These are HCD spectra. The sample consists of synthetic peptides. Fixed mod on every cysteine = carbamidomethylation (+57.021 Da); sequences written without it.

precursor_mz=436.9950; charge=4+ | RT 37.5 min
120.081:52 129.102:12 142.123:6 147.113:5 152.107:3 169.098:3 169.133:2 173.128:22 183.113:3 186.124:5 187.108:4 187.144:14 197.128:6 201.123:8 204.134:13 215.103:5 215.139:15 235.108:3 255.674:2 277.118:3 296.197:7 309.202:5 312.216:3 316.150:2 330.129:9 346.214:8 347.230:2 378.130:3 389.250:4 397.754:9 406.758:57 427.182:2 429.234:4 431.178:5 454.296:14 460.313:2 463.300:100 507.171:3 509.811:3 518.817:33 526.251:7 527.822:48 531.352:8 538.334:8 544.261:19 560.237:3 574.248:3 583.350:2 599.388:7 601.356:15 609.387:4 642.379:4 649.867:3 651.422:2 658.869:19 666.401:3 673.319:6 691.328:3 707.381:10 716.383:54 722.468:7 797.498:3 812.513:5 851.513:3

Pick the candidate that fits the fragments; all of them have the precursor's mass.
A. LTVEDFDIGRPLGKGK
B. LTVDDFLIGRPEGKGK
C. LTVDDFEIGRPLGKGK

C
Matched ions (b and y): 11 for A, 12 for B and 16 for C.

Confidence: 0.99
Peak annotations: 120.081 = imm(F), 129.102 = y1-H2O, 147.113 = y1, 173.128 = int. TV-CO, 183.113 = int. TV-H2O, 186.124 = y2-H2O, 187.108 = y2-NH3, 187.144 = a2, 197.128 = b2-H2O, 201.123 = int. TV, 204.134 = y2, 215.103 = int. VD, 215.139 = b2, 277.118 = int. FE, 296.197 = b3-H2O, 309.202 = y9(3+), 316.150 = int. TVD, 330.129 = int. VDD, 378.130 = int. DDF, 389.250 = y4, 406.758 = y8(2+), 429.234 = b4, 431.178 = int. TVDD, 463.300 = y9(2+), 507.171 = int. DDFE, 518.817 = y10-H2O(2+), 526.251 = b5-H2O, 527.822 = y10(2+), 544.261 = b5, 599.388 = y6, 601.356 = y11(2+), 649.867 = y12-H2O(2+), 658.869 = y12(2+), 673.319 = b6-H2O, 691.328 = b6, 716.383 = y13(2+), 812.513 = y8